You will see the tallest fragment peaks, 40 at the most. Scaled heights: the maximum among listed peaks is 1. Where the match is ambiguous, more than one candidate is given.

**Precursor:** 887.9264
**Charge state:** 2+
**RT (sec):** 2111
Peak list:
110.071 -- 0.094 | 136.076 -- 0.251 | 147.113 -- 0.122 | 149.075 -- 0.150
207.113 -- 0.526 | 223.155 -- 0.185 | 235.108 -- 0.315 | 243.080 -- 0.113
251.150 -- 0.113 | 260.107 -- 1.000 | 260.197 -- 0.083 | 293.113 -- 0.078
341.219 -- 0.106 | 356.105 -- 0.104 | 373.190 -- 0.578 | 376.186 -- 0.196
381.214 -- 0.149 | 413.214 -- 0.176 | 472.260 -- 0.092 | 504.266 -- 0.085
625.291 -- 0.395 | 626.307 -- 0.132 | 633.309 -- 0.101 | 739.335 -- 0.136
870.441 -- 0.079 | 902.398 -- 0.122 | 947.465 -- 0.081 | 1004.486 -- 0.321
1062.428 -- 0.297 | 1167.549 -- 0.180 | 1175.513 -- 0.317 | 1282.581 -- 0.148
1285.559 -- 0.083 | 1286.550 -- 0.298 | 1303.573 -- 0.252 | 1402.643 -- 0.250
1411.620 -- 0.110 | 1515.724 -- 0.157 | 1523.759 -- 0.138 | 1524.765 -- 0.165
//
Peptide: MQLVQLC[+57.0215]YNPDHEK (probable)
Molecular formula: C76H119N21O24S2
Theoretical neutral mass: 1773.8178 Da
Intensity explained: 58%
Backbone bonds with an ion: 10 of 13
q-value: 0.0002
Species: Bos taurus
Precursor neutral mass: 1773.838 Da
Peak annotations:
260.107: b2
373.190: b3
625.291: y5
1175.513: y9
1286.550: y10-NH3
1062.428: y8
1303.573: y10
136.076: imm Y
1402.643: y11
413.214: y3
1515.724: y12
739.335: y6
147.113: y1
902.398: y7
243.080: b2-NH3
341.219: QLV internal
110.071: imm H
472.260: b4
1285.559: y10-H2O
Likely interfering peptide: AYEEDYGSNLEEDIK (2+), giving b2 235.108, y2 260.197, y4 504.266, y5 633.309, y8 947.465, y9 1004.486, y10 1167.549, y11 1282.581, y12 1411.620

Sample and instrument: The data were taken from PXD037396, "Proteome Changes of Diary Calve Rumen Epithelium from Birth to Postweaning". Organism of origin: Bos taurus. Conditions of this sample: strain: Holstein; material: rumen epithelium. The proteins underwent trypsin digestion. Measured on Q Exactive HF (HCD).